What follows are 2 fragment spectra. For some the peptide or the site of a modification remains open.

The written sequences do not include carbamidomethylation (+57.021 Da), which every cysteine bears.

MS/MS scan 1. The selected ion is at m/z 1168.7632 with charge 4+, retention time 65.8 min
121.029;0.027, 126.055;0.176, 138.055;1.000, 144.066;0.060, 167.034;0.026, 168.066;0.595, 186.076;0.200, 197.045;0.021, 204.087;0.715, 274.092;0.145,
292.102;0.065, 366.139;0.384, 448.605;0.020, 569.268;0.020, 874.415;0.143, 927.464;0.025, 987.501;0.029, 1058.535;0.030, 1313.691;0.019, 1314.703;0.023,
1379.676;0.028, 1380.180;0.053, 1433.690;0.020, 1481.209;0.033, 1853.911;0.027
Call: N[+1913.6770]ISEGFSGIPDNVDAALALPAHSYSGR, probability 90%
Monoisotopic mass: 4671.0129 Da; Precursor mass error: +2.3 ppm; Explained intensity: 93%; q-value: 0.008
Ions assigned: 138.055 = HexNAc fragment oxonium | 144.066 = HexNAc fragment oxonium | 168.066 = HexNAc-2H2O oxonium | 186.076 = HexNAc-H2O oxonium | 204.087 = HexNAc oxonium | 274.092 = NeuAc-H2O oxonium | 292.102 = NeuAc oxonium | 366.139 = HexHexNAc oxonium | 569.268 = y5 | 874.415 = y8 | 927.464 = y18 2+ | 987.501 = y9 | 1058.535 = y10 | 1313.691 = y13 | 1314.703 = y13 13C | 1379.676 = Y0 2+ | 1380.180 = Y0 2+ 13C | 1481.209 = Y1 2+ | 1853.911 = y18

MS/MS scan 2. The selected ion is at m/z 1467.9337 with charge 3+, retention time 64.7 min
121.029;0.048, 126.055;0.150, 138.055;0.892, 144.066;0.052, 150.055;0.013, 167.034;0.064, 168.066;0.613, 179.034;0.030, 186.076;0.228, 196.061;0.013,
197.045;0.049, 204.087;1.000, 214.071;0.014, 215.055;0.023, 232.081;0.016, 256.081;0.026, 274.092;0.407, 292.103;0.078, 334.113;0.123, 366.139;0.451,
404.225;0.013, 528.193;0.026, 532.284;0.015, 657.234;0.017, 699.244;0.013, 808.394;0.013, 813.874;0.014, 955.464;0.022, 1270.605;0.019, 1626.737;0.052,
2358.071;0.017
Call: none found

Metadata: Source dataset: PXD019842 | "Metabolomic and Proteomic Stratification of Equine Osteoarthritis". The sample originates from Equus caballus. Digestion was done with trypsin. The instrument used was Q Exactive.